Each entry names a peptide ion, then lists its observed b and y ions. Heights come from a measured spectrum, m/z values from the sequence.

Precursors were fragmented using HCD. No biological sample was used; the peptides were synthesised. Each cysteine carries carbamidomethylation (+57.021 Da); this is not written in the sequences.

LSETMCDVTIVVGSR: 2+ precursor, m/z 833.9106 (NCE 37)
175.119  24 "y1+"
201.123  26 "b2+"
262.151  4 "y2+"
319.172  43 "y3+"
330.166  3 "b3+"
418.241  37 "y4+"
431.214  8 "b4+"
517.309  47 "y5+"
630.393  25 "y6+"
731.441  64 "y7+"
830.509  60 "y8+"
945.536  57 "y9+"
1105.567  100 "y10+"
1236.608  54 "y11+"
1337.655  24 "y12+"
1466.698  4 "y13+"

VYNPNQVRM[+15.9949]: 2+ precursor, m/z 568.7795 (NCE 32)
166.053  7 "y1+"
263.139  43 "b2+"
322.154  15 "y2+"
332.166  1 "y5++"
377.182  10 "b3+"
380.692  42 "y6++"
437.714  8 "y7++"
474.235  1 "b4+"
519.245  1 "y8++"
549.281  12 "y4+"
663.324  14 "y5+"
716.336  1 "b6+"
760.377  100 "y6+"
874.420  39 "y7+"
971.506  1 "b8+"
1037.483  5 "y8+"

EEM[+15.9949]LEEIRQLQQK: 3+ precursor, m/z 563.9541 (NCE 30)
147.113  16 "y1+"
259.092  8 "b2+"
275.171  5 "y2+"
400.741  8 "y6++"
403.230  2 "y3+"
406.128  2 "b3+"
457.283  34 "y7++"
521.804  46 "y8++"
586.325  100 "y9++"
642.867  93 "y10++"
644.373  6 "y5+"
716.385  29 "y11++"

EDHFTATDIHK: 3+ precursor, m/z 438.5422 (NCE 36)
142.589  2 "y2++"
147.113  18 "y1+"
199.132  8 "y3++"
245.077  1 "b2+"
256.645  3 "y4++"
284.172  100 "y2+"
307.169  5 "y5++"
342.687  1 "y6++"
382.136  58 "b3+"
397.256  35 "y3+"
512.283  34 "y4+"
529.204  16 "b4+"
584.257  6 "b10++"
613.330  20 "y5+"
630.252  11 "b5+"
701.289  3 "b6+"
785.415  2 "y7+"
917.364  1 "b8+"
932.484  1 "y8+"

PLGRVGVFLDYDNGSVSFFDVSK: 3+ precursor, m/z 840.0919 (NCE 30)
147.113  44 "y1+"
211.144  35 "b2+"
234.145  48 "y2+"
333.213  20 "y3+"
413.750  37 "b8++"
448.240  42 "y4+"
527.806  100 "b10++"
595.309  49 "y5+"
679.425  44 "b7+"
742.377  42 "y6+"
826.493  62 "b8+"
829.409  88 "y7+"
928.477  41 "y8+"
939.577  39 "b9+"
1015.509  40 "y9+"
1054.604  70 "b10+"
1072.531  38 "y10+"
1186.574  32 "y11+"
1186.582  32 "b22++"
1332.695  22 "b12+"